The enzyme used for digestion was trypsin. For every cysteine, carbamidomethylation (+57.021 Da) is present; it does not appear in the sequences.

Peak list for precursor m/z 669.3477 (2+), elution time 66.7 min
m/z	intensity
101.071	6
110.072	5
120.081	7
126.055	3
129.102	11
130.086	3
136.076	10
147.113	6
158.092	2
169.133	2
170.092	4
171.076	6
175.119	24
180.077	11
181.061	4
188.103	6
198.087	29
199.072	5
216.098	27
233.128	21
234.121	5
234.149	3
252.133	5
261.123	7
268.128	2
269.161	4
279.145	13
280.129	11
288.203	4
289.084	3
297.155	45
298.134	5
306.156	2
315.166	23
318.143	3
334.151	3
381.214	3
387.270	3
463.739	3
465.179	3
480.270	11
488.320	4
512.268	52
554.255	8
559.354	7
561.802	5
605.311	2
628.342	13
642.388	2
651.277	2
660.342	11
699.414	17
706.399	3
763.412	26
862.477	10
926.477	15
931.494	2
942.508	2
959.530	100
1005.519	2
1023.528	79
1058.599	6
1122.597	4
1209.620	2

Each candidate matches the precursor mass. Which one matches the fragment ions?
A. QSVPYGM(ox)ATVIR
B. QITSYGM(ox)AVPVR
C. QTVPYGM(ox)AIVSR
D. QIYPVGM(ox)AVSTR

Candidate A.

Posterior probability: 99%
Ions assigned: y9-CH4SO 959.530 | y9 1023.528 | y9++ 512.268 | b3-H2O 297.155 | b2-H2O 198.087 | b2 216.098 | y7 763.412 | y1 175.119 | b3 315.166 | int(PY-CO) 233.128 | y7-CH4SO 699.414 | y8 926.477 | y9-CH4SO++ 480.270 | p-H2O++ 660.342 | y8-CH4SO 862.477 | imm(Y) 136.076 | int(PY) 261.123 | y5 559.354 | y10-CH4SO 1058.599 | a2 188.103 | a1 101.071 | b2-NH3 199.072 | y10++ 561.802 | y10 1122.597 | y2 288.203 | y4 488.320 | int(PYG) 318.143 | y3 387.270 | y8++ 463.739 | int(PYGM(ox)) 465.179 | y1-NH3 158.092 | y6-CH4SO 642.388 | y9-H2O 1005.519 | y11 1209.620